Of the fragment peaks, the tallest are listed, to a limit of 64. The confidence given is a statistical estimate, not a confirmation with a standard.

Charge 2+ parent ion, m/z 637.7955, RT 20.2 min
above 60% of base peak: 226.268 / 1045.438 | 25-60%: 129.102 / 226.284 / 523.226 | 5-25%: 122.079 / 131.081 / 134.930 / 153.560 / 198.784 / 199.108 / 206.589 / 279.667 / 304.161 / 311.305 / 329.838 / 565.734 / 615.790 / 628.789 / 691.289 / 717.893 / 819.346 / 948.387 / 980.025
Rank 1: KTPEQEEEER - 99%
Mods: none; Bonds covered: 5 of 9; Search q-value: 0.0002; Order not shown by the fragments: K1-T2, E9-R10
Marked peaks: internal TP = 199.11 | y2 = 304.16 | y8²⁺ = 523.23 | p-H2O²⁺ = 628.79 | y5 = 691.29 | y6 = 819.35 | y7 = 948.39 | y8 = 1045.44

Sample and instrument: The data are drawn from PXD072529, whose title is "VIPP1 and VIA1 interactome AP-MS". The study's record names Synechocystis sp. PCC 6803 and Chlamydomonas reinhardtii. Sample details: extract: co-immunoprecipitation eluate, in-gel trypsin digest. Enzyme used for proteolysis: trypsin. Fragmented by HCD.